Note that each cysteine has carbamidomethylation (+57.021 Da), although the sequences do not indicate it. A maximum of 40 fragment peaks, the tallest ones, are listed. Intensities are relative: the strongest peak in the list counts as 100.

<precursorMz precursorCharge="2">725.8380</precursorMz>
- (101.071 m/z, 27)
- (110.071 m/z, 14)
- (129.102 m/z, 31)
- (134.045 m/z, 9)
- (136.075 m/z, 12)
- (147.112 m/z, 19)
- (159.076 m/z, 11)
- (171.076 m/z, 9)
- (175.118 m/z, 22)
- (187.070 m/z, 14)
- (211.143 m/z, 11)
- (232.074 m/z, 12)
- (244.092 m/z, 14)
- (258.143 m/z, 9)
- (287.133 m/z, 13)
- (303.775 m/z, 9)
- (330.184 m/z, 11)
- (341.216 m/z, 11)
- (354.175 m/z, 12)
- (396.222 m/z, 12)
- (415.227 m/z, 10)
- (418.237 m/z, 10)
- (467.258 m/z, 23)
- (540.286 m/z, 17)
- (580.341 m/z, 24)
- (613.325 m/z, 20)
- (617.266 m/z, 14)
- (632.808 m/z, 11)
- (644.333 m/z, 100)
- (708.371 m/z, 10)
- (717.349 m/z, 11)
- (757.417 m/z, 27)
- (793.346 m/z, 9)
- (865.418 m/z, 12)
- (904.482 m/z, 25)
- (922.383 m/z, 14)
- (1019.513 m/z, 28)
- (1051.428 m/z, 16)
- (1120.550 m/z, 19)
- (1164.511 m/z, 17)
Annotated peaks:
175.118 → y1 +R
418.237 → y3 +KD
644.333 → y5 +PE
757.417 → y6 +L
904.482 → y7 +F
1019.513 → y8 +D
1120.550 → y9 +T
632.808 → y11^2 +GS
187.070 → b2 +AD
244.092 → b3 +G
159.076 → a2
211.143 → int LP
258.143 → int EK
Likeliest peptide: ADGSTDFLPEKDR
Estimated confidence: probable
Modifications: none | Molecular formula: C61H95N17O24 | Calculated monoisotopic mass: 1449.6736 Da | Bonds covered: 9 of 12 | Protein: Uncharacterized protein LOC116295164 (LOC116295164, A0A6P8I1K6) | Neutral mass: 1449.661 Da

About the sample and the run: Sampled organism(s): Actinia fragacea. Sample details: extract: SDT buffer protein extract, trypsin digest. Protein cleavage by trypsin. Acquisition details: instrument Q Exactive HF, fragmentation HCD.